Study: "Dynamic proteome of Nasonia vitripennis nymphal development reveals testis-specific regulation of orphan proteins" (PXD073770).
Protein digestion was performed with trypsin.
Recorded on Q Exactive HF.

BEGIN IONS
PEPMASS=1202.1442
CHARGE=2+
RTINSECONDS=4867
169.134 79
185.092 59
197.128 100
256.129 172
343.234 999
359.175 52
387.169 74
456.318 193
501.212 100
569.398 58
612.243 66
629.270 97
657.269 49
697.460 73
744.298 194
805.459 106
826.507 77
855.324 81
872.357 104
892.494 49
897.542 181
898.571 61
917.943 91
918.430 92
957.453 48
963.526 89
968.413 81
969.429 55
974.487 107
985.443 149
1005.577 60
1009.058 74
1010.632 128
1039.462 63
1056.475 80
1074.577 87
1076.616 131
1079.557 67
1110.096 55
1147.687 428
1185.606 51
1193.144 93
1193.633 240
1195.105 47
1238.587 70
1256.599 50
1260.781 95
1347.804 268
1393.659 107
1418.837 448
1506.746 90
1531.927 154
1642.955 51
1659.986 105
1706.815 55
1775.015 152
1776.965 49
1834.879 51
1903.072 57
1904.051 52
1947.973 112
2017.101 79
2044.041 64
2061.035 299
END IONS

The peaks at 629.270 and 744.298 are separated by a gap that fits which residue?
A gap of 115.028 fits aspartate (D), residue mass 115.027.

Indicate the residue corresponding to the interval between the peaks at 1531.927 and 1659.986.
The separation is 128.059, consistent with glutamine (Q) at residue mass 128.059.

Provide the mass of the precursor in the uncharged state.
Using (m/z − 1.00728) × 2, the mass is 2402.274 Da.

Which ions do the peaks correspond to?
y3 +PVK = 343.234; y4 +L = 456.318; y5 +L = 569.398; y6 +Q = 697.460; y7 +E = 826.507; y8 +A = 897.542; y9 +L = 1010.632; y10 +H = 1147.687; y11 +I = 1260.781; y12 +S = 1347.804; y13 +A = 1418.837; y14 +I = 1531.927; y15 +Q = 1659.986; y16 +D = 1775.015; y17 +Q = 1903.072; y18 +N = 2017.101; y18^2 = 1009.058; y19^2 +M = 1074.577; y20^2 +A = 1110.096; b2 +SP = 185.092; b3 +A = 256.129; b4 +M = 387.169; b5 +N = 501.212; b6 +Q = 629.270; b7 +D = 744.298; b8 +Q = 872.357; b9 +I = 985.443; b10 +A = 1056.475; b12 +SI = 1256.599; b13 +H = 1393.659; b14 +L = 1506.746; b16 +AE = 1706.815; b17 +Q = 1834.879; b17^2 = 917.943; b18 +L = 1947.973; b18^2 = 974.487; b19 +L = 2061.035; b20^2 +P = 1079.557; y15-NH3 = 1642.955; b6-NH3 = 612.243; b8-NH3 = 855.324; b9-NH3 = 968.413; b10-NH3 = 1039.462; b12-H2O = 1238.587; b19-NH3 = 2044.041; a4 = 359.175; a9 = 957.453; p-H2O^2 = 1193.144; p-NH3^2 = 1193.633; int(PV-CO) = 169.134; int(PV) = 197.128; int(PAMNQD) = 657.269

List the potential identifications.
SPAMNQDQIASIHLAEQLLPVK (prob. 0.99)

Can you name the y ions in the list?
y3, y4, y5, y6, y7, y8, y9, y10, y11, y12, y13, y14, y15, y16, y17, y18, y19 and y20.

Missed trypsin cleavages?
Missed cleavages: none.